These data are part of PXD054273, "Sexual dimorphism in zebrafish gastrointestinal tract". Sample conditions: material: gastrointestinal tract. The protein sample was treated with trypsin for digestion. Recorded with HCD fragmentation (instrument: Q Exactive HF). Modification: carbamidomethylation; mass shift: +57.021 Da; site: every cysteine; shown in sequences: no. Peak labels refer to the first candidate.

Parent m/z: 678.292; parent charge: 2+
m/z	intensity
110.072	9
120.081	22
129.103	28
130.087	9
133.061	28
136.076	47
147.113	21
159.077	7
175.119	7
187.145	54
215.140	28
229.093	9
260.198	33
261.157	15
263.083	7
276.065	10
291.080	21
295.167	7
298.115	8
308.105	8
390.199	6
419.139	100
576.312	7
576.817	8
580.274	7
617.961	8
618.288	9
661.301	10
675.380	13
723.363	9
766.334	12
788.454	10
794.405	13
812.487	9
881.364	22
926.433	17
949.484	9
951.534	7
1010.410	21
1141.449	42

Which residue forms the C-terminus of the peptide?
Arginine, written R.

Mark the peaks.
175.119,y1
580.274,y4
766.334,y6
881.364,y7
1010.410,y8
1141.449,y9
215.140,b2
187.145,a2
120.081,F immonium

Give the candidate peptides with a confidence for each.
TLMEDADEEFR
ID confidence: 99%

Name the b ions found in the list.
b2.

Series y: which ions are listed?
y1, y4, y6, y7, y8 and y9.